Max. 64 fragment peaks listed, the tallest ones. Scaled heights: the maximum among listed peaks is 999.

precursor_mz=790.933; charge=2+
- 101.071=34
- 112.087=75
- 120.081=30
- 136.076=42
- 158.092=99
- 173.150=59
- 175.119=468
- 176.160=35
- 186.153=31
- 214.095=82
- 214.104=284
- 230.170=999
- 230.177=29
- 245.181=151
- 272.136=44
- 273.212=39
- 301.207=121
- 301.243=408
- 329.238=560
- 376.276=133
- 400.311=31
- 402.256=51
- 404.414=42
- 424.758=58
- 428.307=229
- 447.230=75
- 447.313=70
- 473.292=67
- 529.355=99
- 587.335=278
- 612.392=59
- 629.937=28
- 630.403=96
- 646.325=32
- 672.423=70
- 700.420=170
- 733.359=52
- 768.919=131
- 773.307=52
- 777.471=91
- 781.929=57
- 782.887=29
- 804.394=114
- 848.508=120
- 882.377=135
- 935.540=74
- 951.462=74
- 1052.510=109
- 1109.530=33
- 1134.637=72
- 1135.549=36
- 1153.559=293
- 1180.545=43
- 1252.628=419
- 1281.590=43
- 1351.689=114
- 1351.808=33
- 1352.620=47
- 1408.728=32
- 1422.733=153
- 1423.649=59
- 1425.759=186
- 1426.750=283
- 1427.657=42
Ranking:
1. (tmt)-VVTTFASAQGTGGR (99%)
Theoretical neutral mass: 1579.8521 Da
Backbone bonds with an ion: 9 of 13
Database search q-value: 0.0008
Residues whose order the peaks leave open: A8-Q9, G10-G13
Labelled peaks: 230.170 [intact tag], 329.238 [b1], 175.119 [y1], 1252.628 [y13], 301.243 [a1], 1153.559 [y12], 428.307 [b2], 848.508 [b6], 804.394 [y9], 1052.510 [y11], 529.355 [b3], 158.092 [y1-NH3], 630.403 [b4], 777.471 [b5], 112.087 [imm R-NH3], 447.230 [y5], 951.462 [y10], 935.540 [b7], 1134.637 [b9], 612.392 [b4-H2O], 781.929 [precursor-H2O(2+)], 733.359 [y8], 272.136 [y3-NH3], 1135.549 [y12-H2O], 101.071 [imm Q], 646.325 [y7], 400.311 [a2], 120.081 [imm F]

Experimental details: The sample is from Homo sapiens. Digestion was done with trypsin. Acquisition was done on Q Exactive HF-X. Multiply charged fragments may be listed at their singly charged m/z, since the data were charge-deconvoluted.